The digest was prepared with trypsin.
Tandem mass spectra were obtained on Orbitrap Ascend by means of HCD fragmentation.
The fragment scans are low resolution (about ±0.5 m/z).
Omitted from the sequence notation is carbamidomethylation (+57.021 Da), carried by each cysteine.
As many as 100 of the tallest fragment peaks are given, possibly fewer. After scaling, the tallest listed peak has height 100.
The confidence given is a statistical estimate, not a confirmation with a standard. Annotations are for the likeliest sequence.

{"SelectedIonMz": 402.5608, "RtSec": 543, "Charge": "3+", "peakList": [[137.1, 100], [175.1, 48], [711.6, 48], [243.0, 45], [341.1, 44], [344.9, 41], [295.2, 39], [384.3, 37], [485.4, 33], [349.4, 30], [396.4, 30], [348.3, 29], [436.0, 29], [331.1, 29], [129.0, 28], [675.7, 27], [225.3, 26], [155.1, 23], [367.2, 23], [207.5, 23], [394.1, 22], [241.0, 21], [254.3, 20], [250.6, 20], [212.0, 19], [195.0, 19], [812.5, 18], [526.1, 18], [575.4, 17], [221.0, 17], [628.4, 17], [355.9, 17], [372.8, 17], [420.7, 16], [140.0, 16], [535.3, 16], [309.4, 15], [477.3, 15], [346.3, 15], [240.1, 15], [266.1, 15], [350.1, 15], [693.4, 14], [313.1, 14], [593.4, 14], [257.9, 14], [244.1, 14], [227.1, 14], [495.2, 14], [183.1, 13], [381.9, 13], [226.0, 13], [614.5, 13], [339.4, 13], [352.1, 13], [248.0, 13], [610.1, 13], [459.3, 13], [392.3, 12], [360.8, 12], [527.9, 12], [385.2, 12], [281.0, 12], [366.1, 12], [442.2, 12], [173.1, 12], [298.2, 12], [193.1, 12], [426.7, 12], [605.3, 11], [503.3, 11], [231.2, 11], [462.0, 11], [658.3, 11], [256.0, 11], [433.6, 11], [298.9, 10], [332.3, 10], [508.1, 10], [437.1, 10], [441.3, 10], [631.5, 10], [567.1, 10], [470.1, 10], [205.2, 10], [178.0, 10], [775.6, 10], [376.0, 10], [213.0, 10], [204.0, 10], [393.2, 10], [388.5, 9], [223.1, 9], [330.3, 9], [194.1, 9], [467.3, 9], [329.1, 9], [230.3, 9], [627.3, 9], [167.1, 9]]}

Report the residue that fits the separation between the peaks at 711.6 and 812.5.
The gap comes to 100.9. The residue that fits is threonine (T), residue mass 101.0.

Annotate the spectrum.
mz,ion
137.1,y1-H2O
155.1,y1
266.1,b2
348.3,y3
394.1,b3
485.4,y4
495.2,b4
535.3,y9^2
614.5,y5
711.6,y6
812.5,y7

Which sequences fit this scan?
K(+8)EQTPEHGK(+8)K(+8)
Match confidence: very strong

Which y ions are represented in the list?
y1, y3, y4, y5, y6, y7 and y9.